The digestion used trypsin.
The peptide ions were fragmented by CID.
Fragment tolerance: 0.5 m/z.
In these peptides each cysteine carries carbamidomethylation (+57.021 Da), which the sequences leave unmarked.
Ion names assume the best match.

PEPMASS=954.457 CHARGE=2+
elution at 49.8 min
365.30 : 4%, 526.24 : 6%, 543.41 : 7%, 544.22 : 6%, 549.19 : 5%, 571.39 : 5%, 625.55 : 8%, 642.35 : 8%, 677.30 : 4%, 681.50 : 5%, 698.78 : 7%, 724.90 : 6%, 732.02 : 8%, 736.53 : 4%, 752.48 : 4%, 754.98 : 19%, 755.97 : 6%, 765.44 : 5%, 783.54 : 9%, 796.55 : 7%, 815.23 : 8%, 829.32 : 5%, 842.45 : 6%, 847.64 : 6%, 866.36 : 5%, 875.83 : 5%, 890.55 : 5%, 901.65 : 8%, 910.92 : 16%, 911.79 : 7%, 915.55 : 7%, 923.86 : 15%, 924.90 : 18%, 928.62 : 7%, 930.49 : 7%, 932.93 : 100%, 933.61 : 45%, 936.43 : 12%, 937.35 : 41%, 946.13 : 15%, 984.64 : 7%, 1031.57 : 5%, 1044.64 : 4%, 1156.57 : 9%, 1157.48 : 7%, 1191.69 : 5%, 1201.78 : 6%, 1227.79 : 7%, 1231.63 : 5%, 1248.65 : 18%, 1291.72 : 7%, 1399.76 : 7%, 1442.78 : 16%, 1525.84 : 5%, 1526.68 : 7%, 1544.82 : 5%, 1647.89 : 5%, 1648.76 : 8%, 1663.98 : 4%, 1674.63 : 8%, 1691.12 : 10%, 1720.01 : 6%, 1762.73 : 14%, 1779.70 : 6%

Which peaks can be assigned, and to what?
| m/z | ion |
|---|---|
| 365.30 | y3 |
| 681.50 | y6 |
| 752.48 | y7 |
| 1191.69 | y11 |
| 1248.65 | y12 |
| 724.90 | y14^2 |
| 1156.57 | b11 |
| 1227.79 | b12 |
| 1442.78 | b14 |
| 1691.12 | b16 |
| 1231.63 | y12-NH3 |
| 543.41 | b5-H2O |
| 642.35 | b6-H2O |
| 796.55 | b8-H2O |
| 1525.84 | b15-H2O |
| 1526.68 | b15-NH3 |
| 1157.48 | b11 iso1 |

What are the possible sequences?
* (carb)-NMNGTVGPRGEASQTFAK - 85%
* anything else - 15%

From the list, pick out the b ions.
b11, b12, b14 and b16.